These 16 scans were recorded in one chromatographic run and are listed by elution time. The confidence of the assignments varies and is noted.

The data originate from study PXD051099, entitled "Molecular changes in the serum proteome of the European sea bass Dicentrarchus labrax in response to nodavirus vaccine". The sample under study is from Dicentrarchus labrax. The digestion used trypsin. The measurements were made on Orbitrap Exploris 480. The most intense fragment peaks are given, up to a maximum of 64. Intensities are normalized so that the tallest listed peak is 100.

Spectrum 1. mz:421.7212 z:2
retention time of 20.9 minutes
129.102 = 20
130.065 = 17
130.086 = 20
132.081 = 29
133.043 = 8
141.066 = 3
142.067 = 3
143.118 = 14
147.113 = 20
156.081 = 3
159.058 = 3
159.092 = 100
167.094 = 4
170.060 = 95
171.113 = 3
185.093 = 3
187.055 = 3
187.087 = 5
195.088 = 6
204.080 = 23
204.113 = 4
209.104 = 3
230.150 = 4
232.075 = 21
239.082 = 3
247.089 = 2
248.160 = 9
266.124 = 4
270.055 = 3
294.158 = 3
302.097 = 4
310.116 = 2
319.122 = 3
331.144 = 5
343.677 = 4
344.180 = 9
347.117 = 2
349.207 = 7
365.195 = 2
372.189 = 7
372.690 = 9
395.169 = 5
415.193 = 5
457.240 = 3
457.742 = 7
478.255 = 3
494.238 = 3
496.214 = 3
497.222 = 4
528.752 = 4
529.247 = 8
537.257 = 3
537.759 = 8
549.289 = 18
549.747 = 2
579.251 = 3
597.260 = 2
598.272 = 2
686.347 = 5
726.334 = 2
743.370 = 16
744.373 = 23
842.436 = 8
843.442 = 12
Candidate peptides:
1. VGHAETTK (99%)
Molecular formula: C35H59N11O13
Monoisotopic mass: 841.4294 Da
Matched intensity: 25%
Cleavage: one end was not made by the enzyme
What each peak is: 129.102 is a2, 130.086 is y1-NH3, 147.113 is y1, 230.150 is y2-H2O, 248.160 is y2, 266.124 is internal-GHA, 294.158 is b3, 343.677 is y6^2, 349.207 is y3, 365.195 is b4, 372.189 is y7^2, 395.169 is internal-GHAE, 478.255 is y4, 494.238 is b5, 549.289 is y5, 686.347 is y6, 726.334 is y7-NH3, 743.370 is y7, 842.436 is p

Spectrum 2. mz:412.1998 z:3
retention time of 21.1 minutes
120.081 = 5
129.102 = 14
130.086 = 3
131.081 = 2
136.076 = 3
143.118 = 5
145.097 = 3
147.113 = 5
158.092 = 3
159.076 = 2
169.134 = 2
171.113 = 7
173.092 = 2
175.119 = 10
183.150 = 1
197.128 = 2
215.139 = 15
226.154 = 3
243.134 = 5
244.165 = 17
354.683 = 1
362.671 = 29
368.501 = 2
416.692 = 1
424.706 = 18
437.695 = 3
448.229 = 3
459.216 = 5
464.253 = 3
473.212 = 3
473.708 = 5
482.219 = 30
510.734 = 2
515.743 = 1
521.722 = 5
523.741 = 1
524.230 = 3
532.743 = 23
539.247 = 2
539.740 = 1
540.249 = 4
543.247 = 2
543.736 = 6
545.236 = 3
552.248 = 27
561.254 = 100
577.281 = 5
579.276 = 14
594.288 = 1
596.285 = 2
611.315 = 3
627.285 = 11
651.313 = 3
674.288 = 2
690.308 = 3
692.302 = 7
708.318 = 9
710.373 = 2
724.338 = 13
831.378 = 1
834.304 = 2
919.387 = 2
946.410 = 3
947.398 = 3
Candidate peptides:
1. LGTN[Deamidated]RDEC[Carbamidomethyl]IR (99%)
Molecular formula: C48H83N17O19S
Monoisotopic mass: 1233.5772 Da
Matched intensity: 59%
Taxon: Dicentrarchus labrax
What each peak is: 131.081 is internal-GT-CO, 143.118 is a2, 158.092 is y1-NH3, 159.076 is internal-GT, 171.113 is b2, 175.119 is y1, 244.165 is a3, 424.706 is y6^2, 448.229 is y3, 473.212 is y7-H2O^2, 473.708 is y7-NH3^2, 482.219 is y7^2, 523.741 is y8-H2O^2, 524.230 is y8-NH3^2, 532.743 is y8^2, 552.248 is y9-H2O^2, 561.254 is y9^2, 577.281 is y4, 674.288 is y5-H2O, 692.302 is y5, 831.378 is y6-NH3, 946.410 is y7-NH3, 947.398 is b8

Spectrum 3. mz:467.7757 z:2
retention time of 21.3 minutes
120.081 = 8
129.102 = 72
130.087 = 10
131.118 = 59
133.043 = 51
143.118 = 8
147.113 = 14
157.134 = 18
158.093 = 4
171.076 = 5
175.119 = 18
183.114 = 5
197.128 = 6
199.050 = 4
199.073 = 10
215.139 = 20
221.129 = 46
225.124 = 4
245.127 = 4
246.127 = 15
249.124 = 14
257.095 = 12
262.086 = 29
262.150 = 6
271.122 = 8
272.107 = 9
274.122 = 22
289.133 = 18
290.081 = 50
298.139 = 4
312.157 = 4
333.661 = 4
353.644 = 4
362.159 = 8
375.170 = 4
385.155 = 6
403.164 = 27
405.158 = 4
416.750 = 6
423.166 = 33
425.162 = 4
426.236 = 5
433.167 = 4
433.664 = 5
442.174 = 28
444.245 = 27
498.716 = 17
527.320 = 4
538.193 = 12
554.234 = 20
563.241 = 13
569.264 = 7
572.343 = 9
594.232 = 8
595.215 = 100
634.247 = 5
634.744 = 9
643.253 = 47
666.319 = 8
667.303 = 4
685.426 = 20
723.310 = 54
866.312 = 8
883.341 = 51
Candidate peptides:
1. TFLKPAEK selected as M+1 (85%)
Molecular formula: C44H72N10O12
Monoisotopic mass: 932.5331 Da
Matched intensity: 21%
Taxon: Dicentrarchus labrax
What each peak is: 120.081 is F immonium, 129.102 is y1-H2O, 130.087 is y1-NH3, 147.113 is y1, 221.129 is a2, 249.124 is b2, 416.750 is y7^2, 426.236 is y4-H2O, 444.245 is y4, 572.343 is y5, 685.426 is y6

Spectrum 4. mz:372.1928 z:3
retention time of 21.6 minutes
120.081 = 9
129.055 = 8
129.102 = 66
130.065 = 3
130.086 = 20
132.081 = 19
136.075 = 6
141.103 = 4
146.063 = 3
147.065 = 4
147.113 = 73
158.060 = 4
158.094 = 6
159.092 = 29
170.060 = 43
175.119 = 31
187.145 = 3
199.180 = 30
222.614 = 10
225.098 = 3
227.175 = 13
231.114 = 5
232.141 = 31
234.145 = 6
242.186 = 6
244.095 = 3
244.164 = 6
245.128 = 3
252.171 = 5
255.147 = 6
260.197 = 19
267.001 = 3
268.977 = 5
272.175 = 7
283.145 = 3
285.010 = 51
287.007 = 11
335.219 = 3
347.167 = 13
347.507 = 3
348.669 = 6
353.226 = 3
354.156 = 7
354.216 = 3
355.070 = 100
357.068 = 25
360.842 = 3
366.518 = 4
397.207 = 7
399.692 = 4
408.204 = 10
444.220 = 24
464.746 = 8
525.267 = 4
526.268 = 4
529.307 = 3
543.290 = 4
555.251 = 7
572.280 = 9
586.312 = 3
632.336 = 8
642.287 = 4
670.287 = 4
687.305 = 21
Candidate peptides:
1. WLKDQPN[Deamidated]GR (99%)
Molecular formula: C49H75N15O15
Monoisotopic mass: 1113.5567 Da
Matched intensity: 26%
Taxon: Dicentrarchus labrax
What each peak is: 158.094 is y1-NH3, 159.092 is W immonium, 175.119 is y1, 222.614 is y4^2, 232.141 is y2, 272.175 is a2, 347.167 is y3, 366.518 is p-NH3^3, 399.692 is y7-NH3^2, 408.204 is y7^2, 444.220 is y4, 464.746 is y8^2, 526.268 is b4-NH3, 543.290 is b4, 555.251 is y5-NH3, 572.280 is y5, 687.305 is y6

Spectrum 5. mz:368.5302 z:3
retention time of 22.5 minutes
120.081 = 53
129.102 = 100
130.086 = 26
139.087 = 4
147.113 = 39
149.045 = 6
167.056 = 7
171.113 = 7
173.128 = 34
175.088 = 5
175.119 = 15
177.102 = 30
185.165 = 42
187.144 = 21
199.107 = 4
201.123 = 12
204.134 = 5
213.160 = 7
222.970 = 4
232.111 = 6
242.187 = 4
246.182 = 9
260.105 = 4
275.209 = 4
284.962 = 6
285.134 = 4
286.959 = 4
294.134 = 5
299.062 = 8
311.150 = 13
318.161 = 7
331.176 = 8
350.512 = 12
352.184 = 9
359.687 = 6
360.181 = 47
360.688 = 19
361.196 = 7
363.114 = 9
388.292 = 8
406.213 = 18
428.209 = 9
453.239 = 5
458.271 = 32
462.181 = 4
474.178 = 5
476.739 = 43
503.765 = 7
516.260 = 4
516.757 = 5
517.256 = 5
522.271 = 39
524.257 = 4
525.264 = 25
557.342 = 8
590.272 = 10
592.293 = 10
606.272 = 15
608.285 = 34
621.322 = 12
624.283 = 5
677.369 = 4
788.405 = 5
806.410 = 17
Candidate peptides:
1. PTVEEC[Carbamidomethyl]LKK (90%)
Molecular formula: C47H82N12O16S
Monoisotopic mass: 1102.5692 Da
Matched intensity: 24%
Cleavage: one end was not made by the enzyme
What each peak is: 129.102 is y1-H2O, 130.086 is y1-NH3, 147.113 is y1, 171.113 is a2, 199.107 is b2, 275.209 is y2, 388.292 is y3, 453.239 is y7^2, 503.765 is y8^2, 677.369 is y5, 788.405 is y6-H2O, 806.410 is y6

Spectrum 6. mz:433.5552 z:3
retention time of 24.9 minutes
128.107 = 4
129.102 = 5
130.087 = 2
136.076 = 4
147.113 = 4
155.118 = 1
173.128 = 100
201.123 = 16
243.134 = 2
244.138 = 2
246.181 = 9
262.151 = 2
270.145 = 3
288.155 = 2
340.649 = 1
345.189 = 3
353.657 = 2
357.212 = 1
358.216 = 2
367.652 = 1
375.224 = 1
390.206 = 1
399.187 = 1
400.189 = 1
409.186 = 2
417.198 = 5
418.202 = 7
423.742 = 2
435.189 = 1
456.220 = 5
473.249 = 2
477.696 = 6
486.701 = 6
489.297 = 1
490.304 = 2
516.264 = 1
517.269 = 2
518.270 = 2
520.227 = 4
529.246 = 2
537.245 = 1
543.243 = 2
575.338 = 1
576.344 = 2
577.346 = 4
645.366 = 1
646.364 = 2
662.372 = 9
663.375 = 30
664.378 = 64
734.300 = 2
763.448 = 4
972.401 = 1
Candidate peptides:
1. LSKVEESLDLK, carrying a calcium ion in place of two protons (+37.947 Da) at an undetermined site (50%)
What each peak is: 129.102 is y1-H2O, 130.087 is y1-NH3, 147.113 is y1, 173.128 is a2, 201.123 is b2, 353.657 is b6-H2O^2, 357.212 is y3-H2O, 375.224 is y3, 575.338 is y5

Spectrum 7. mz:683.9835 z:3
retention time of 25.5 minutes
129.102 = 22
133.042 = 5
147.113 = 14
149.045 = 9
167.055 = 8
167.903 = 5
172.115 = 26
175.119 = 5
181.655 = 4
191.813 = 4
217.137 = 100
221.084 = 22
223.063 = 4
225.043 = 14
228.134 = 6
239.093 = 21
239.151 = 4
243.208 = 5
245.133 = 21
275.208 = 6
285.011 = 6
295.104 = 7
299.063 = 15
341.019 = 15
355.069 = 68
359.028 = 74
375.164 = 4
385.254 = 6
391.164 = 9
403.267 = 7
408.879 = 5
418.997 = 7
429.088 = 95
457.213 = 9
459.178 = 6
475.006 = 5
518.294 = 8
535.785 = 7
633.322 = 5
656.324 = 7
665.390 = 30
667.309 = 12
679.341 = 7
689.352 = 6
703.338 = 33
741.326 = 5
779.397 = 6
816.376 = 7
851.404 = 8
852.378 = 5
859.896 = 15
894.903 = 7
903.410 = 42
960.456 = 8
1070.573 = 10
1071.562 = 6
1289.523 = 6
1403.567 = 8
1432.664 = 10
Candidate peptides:
1. MISSAQSC[Carbamidomethyl]NYKFDN[Deamidated]QKK (85%)
2. MISSAQSC[Carbamidomethyl]N[Deamidated]YKFDNQKK (10%)
The peaks do not settle the modification site.
Molecular formula: C86H136N24O30S2
Monoisotopic mass: 2048.9296 Da
Matched intensity: 31%
Taxon: Dicentrarchus labrax
What each peak is under the best match: 129.102 is y1-H2O, 133.042 is C(cam) immonium, 147.113 is y1, 217.137 is a2, 245.133 is b2, 275.208 is y2, 385.254 is y3-H2O, 403.267 is y3, 518.294 is y4, 633.322 is y5, 816.376 is y13^2, 859.896 is y14^2, 894.903 is y15-NH3^2, 903.410 is y15^2, 1071.562 is y8, 1432.664 is y11

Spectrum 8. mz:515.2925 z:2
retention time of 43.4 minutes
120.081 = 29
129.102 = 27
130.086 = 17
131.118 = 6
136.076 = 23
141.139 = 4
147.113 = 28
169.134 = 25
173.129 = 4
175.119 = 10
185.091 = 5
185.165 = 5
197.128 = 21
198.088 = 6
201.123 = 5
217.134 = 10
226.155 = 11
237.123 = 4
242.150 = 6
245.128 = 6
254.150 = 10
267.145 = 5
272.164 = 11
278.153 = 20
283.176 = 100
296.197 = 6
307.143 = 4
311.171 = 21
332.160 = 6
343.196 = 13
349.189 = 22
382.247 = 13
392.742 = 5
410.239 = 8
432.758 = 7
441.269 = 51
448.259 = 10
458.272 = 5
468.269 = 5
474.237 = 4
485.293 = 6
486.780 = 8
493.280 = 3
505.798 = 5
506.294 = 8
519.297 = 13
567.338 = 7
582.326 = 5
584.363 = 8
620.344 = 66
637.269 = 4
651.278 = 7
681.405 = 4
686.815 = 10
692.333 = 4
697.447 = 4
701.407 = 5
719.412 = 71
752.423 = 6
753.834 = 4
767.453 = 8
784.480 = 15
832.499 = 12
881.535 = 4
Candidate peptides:
1. GGT[Dehydrated]LVTAVAMK (90%)
Molecular formula: C45H80N12O13S
Monoisotopic mass: 1028.5689 Da
Matched intensity: 58%
Taxon: Dicentrarchus labrax
What each peak is: 129.102 is y1-H2O, 130.086 is y1-NH3, 147.113 is y1, 198.088 is b3, 242.150 is internal-AVA, 254.150 is internal-GT[Dehydrated]L, 278.153 is y2, 283.176 is a4, 296.197 is internal-T[Dehydrated]LV, 311.171 is b4, 332.160 is y3-NH3, 343.196 is internal-TAVA, 349.189 is y3, 382.247 is a5, 410.239 is b5, 448.259 is y4, 458.272 is y9^2, 486.780 is y10^2, 493.280 is b6-H2O, 519.297 is y5, 582.326 is b7, 620.344 is y6, 701.407 is y7-H2O, 719.412 is y7, 752.423 is b9, 832.499 is y8

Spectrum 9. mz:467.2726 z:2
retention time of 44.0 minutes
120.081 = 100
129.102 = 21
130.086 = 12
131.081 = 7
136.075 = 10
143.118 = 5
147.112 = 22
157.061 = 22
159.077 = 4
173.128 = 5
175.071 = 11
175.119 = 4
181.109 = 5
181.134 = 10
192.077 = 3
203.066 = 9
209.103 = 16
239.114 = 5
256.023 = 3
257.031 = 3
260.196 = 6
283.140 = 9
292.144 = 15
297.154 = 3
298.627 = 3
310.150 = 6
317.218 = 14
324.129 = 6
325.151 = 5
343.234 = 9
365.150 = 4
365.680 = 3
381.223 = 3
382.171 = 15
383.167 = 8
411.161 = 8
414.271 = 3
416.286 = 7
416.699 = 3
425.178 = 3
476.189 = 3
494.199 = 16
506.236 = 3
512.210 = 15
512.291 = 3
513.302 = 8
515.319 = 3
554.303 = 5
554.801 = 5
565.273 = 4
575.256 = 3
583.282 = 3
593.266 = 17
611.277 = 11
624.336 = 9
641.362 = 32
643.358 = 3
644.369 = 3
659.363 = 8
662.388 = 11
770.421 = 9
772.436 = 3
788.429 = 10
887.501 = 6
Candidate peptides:
1. TGIFTAPVK (90%)
Molecular formula: C44H72N10O12
Monoisotopic mass: 932.5331 Da
Matched intensity: 32%
Cleavage: one end was not made by the enzyme
What each peak is: 120.081 is F immonium, 129.102 is y1-H2O, 130.086 is y1-NH3, 131.081 is a2, 147.112 is y1, 159.077 is b2, 343.234 is y3, 414.271 is y4, 515.319 is y5, 662.388 is y6

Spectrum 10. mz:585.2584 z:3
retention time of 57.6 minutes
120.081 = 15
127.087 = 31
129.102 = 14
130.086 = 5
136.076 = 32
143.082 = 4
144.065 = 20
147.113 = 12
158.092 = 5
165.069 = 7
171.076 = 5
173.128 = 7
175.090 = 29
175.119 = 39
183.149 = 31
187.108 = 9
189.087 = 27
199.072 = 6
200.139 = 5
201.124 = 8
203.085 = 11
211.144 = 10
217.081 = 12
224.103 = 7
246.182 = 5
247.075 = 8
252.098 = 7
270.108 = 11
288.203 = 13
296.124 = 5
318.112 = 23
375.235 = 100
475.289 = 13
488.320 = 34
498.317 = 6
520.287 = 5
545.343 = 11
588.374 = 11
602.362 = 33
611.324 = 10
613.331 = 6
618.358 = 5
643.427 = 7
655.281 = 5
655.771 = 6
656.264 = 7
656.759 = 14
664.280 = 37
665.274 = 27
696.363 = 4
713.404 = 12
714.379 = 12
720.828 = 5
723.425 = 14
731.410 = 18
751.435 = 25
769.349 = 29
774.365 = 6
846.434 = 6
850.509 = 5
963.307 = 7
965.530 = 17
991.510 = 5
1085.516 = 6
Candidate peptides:
1. DTPLPC[Carbamidomethyl]DSDENISIR + a sodium ion in place of a proton (+21.982 Da) (site open) (90%)
What each peak is: 158.092 is y1-NH3, 173.128 is internal-IS-CO, 175.119 is y1, 183.149 is internal-PL-CO, 189.087 is a2, 199.072 is b2-H2O, 201.124 is internal-IS, 211.144 is internal-PL, 217.081 is b2, 288.203 is y2, 296.124 is b3-H2O, 375.235 is y3, 488.320 is y4, 602.362 is y5, 655.281 is y11-H2O^2, 655.771 is y11-NH3^2, 664.280 is y11^2, 713.404 is y6-H2O, 714.379 is y6-NH3, 720.828 is y12^2, 731.410 is y6, 769.349 is y13^2, 846.434 is y7

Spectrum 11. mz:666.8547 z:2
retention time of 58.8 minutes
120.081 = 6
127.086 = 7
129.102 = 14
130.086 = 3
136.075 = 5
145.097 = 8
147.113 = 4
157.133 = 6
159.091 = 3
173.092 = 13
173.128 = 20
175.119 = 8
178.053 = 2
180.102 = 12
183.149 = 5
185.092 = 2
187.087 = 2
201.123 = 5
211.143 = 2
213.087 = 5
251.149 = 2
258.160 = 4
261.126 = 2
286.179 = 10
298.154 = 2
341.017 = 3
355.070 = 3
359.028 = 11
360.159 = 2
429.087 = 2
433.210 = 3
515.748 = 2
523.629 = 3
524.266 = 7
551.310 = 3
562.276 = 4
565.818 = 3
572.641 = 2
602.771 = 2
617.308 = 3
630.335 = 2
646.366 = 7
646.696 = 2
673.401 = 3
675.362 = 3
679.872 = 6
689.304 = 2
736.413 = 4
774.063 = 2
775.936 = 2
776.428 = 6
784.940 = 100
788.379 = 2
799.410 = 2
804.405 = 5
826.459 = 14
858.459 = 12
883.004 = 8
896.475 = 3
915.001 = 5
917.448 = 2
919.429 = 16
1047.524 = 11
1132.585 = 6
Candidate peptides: no peptide assigned

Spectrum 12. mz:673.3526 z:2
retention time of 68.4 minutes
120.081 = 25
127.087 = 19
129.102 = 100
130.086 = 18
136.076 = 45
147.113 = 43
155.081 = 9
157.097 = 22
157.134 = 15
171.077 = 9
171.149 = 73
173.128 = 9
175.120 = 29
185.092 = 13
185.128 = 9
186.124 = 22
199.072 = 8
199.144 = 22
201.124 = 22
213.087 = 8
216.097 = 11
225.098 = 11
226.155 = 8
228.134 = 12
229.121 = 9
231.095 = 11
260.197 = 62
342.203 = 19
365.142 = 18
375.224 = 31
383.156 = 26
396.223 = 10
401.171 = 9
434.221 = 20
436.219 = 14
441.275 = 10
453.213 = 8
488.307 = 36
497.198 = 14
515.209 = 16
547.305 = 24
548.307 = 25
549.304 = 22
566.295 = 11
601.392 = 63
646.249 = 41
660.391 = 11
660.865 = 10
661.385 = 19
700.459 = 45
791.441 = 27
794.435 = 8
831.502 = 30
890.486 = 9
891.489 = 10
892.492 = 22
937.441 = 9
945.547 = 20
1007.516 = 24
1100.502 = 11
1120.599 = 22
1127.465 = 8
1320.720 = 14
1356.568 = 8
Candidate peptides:
1. ESTT[Dehydrated]NMVILDIK (30%)
2. EST[Dehydrated]TNMVILDIK (25%)
3. ES[Dehydrated]TTNMVILDIK (20%)
4. E[Dehydrated]STTNMVILDIK (10%)
The peaks do not settle the modification site.
What each peak is under the best match: 129.102 is y1-H2O, 130.086 is y1-NH3, 147.113 is y1, 199.072 is b2-H2O, 260.197 is y2, 342.203 is internal-ILD, 375.224 is y3, 383.156 is b4-H2O, 401.171 is b4, 441.275 is internal-VILD, 488.307 is y4, 497.198 is b5-H2O, 515.209 is b5, 601.392 is y5, 646.249 is b6, 700.459 is y6, 831.502 is y7, 945.547 is y8

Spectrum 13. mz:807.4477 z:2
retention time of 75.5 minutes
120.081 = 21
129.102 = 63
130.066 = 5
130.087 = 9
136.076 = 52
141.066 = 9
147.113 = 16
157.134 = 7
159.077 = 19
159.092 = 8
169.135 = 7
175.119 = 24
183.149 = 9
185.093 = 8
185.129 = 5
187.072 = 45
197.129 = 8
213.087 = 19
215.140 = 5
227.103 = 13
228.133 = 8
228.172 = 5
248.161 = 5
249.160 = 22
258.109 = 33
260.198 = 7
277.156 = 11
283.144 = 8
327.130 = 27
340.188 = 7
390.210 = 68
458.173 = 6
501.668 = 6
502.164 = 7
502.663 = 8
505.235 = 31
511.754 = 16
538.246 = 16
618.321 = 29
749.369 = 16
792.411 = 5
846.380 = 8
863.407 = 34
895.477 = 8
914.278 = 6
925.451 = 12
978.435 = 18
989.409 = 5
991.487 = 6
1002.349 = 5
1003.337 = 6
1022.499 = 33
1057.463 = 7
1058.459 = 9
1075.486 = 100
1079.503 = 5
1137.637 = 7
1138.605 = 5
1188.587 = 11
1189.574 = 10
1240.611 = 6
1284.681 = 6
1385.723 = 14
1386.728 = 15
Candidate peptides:
1. KVTFELTYEELLK selected as M+1 (85%)
Molecular formula: C76H121N15O23
Monoisotopic mass: 1611.8760 Da
Matched intensity: 22%
Taxon: Dicentrarchus labrax
What each peak is: 120.081 is F immonium, 129.102 is y1-H2O, 130.087 is y1-NH3, 136.076 is Y immonium, 147.113 is y1, 228.172 is b2, 260.198 is y2, 895.477 is y7, 1240.611 is b10, 1284.681 is y10, 1385.723 is y11, 1386.728 is y11 isotope

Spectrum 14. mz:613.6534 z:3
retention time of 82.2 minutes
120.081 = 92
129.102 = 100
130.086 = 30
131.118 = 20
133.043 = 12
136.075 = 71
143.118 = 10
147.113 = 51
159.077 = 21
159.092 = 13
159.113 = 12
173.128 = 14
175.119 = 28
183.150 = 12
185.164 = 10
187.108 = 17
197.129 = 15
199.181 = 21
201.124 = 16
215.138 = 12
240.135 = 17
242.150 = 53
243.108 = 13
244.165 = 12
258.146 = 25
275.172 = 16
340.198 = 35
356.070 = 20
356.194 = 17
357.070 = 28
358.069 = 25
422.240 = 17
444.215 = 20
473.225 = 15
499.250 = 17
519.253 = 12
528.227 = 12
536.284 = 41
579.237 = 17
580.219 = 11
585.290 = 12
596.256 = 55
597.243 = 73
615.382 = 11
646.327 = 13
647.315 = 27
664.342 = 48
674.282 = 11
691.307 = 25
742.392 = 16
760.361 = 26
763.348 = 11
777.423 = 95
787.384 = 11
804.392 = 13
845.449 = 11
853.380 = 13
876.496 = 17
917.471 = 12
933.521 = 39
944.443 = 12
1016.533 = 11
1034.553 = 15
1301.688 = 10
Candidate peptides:
1. IQNYDGLTGVLQNFQK selected as M+1 (99%)
Molecular formula: C82H128N22O26
Monoisotopic mass: 1836.9370 Da
Matched intensity: 56%
What each peak is: 120.081 is F immonium, 129.102 is y1-H2O, 130.086 is y1-NH3, 136.075 is Y immonium, 147.113 is y1, 159.077 is internal-TG, 197.129 is internal-LT-H2O, 215.138 is internal-LT, 242.150 is b2, 243.108 is internal-QN, 258.146 is y2-NH3, 275.172 is y2, 356.194 is b3, 422.240 is y3, 519.253 is b4, 536.284 is y4, 647.315 is y5-NH3, 664.342 is y5, 674.282 is b6-NH3, 691.307 is b6, 777.423 is y6, 804.392 is b7, 876.496 is y7, 933.521 is y8, 944.443 is b9-H2O, 1301.688 is y12-H2O

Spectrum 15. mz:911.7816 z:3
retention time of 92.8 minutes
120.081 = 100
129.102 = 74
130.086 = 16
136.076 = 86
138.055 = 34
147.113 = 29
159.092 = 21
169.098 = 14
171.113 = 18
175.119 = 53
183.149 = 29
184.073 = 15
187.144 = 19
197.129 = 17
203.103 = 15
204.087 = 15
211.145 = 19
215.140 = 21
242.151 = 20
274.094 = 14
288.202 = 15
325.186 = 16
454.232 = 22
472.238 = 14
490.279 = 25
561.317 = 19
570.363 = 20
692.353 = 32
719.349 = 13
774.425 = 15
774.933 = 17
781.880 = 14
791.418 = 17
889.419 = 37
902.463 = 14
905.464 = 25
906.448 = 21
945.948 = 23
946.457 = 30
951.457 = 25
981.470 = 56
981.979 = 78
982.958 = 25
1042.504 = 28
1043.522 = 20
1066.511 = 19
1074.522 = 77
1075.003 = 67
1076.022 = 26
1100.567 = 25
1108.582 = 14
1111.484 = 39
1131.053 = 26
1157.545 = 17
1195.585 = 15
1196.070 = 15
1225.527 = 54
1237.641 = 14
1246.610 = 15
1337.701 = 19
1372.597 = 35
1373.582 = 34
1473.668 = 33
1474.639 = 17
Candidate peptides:
1. AGLTELWAITDKEFDHSVNDALMR selected as M+1 (99%)
Molecular formula: C120H186N32O39S
Monoisotopic mass: 2731.3276 Da
Matched intensity: 38%
Taxon: Dicentrarchus labrax
What each peak is: 120.081 is F immonium, 159.092 is W immonium, 175.119 is y1, 242.151 is b3, 325.186 is b4-H2O, 454.232 is b5-H2O, 472.238 is b5, 490.279 is y4, 719.349 is y6, 889.419 is y15^2, 905.464 is y8, 945.948 is y16^2, 946.457 is y16^2 isotope, 981.470 is y17^2, 981.979 is y17^2 isotope, 1042.504 is y9, 1074.522 is y18^2, 1131.053 is y19^2, 1157.545 is y10, 1195.585 is y20^2

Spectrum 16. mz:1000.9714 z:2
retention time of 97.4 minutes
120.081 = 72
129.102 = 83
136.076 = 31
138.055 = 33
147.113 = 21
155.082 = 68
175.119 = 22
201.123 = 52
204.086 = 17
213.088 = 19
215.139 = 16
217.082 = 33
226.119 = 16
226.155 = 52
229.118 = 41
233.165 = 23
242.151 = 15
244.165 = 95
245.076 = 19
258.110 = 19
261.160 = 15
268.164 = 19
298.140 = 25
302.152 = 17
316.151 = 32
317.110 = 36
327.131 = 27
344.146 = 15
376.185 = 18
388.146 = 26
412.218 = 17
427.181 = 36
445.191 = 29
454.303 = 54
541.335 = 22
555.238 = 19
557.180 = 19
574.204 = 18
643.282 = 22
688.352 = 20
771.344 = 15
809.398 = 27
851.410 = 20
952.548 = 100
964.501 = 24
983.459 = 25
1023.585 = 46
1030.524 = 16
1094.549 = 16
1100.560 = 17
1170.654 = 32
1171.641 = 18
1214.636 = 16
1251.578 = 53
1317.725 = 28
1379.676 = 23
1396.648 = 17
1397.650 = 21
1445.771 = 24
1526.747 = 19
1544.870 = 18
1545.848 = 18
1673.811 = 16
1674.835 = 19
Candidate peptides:
1. LFDEVDAQVMEYANDLK selected as M+1 (40%)
What each peak is: 120.081 is F immonium, 129.102 is y1-H2O, 136.076 is Y immonium, 147.113 is y1, 233.165 is a2, 261.160 is b2, 376.185 is b3, 983.459 is y8, 1396.648 is y12, 1397.650 is y12 isotope